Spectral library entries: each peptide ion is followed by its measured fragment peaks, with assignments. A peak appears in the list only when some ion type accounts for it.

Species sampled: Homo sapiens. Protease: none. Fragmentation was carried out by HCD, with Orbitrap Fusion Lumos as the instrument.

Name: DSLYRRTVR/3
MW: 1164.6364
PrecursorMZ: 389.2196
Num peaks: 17
136.08 9 imm. Y
173.13 15 internal SL-CO
175.07 15 a2
175.12 14 y1
201.12 3 internal SL
203.07 5 b2
266.17 4 y4(2+)
321.87 3 y7(3+)
335.71 9 y5-NH3(2+)
350.88 100 y8(3+)
375.24 6 y3
383.22 12 prec-H2O(3+)
383.55 16 prec-NH3(3+)
417.24 78 y6-NH3(2+)
425.75 3 y6(2+)
473.78 44 y7-NH3(2+)
517.30 26 y8-NH3(2+)
ID confidence: very strong

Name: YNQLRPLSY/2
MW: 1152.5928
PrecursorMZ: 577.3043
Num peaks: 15
136.08 100 imm. Y
182.08 34 y1
201.12 21 internal LS
269.11 31 y2
278.11 23 b2
479.25 18 y4
635.35 40 y5
675.36 27 b5
748.44 57 y6
859.47 15 y7-NH3
876.50 70 y7
885.49 15 b7
972.53 14 b8
973.52 15 y8-NH3
990.53 37 y8
ID confidence: very strong

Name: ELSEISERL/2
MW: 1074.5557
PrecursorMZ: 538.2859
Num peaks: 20
189.09 6 internal SE-CO
199.07 14 internal SE-H2O
201.12 5 internal LS
215.14 55 a2
217.08 21 internal SE
225.12 10 b2-H2O
243.13 12 b2
288.20 6 y2
312.16 14 b3-H2O
330.17 5 b3
408.22 3 y7-H2O(2+)
417.25 8 y3
441.20 10 b4-H2O
486.27 4 y4-H2O
504.28 83 y4
617.36 62 y5
728.40 6 y6-H2O
746.40 23 y6
815.43 4 y7-H2O
833.44 100 y7
ID confidence: very strong

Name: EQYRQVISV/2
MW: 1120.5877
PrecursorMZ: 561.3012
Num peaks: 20
118.09 18 y1
136.08 17 imm. Y
201.12 17 internal IS
205.12 96 y2
344.16 14 b5-H2O(2+)
353.17 11 b5(2+)
402.70 15 b6(2+)
559.26 10 b4-H2O
576.29 12 internal QYRQ
687.32 42 b5-H2O
705.33 17 b5
776.41 21 a6
786.39 49 b6-H2O
804.40 98 b6
864.49 22 y7
889.49 39 a7
899.47 32 b7-H2O
917.48 100 b7
986.51 14 b8-H2O
1004.52 14 b8
ID confidence: very strong

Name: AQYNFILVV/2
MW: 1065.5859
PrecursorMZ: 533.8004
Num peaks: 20
118.09 55 y1
120.08 16 imm. F
183.08 13 b2-NH3
185.16 33 internal LV-CO
200.10 36 b2
213.16 33 internal LV
217.15 97 y2
278.11 16 internal YN
375.20 23 internal NFI
425.18 41 internal YNF
477.21 16 b4
488.29 15 internal NFIL
538.27 26 internal YNFI
607.25 21 b5-NH3
624.28 100 b5
709.37 26 a6
720.33 61 b6-NH3
737.36 81 b6
833.42 38 b7-NH3
850.44 38 b7
ID confidence: very strong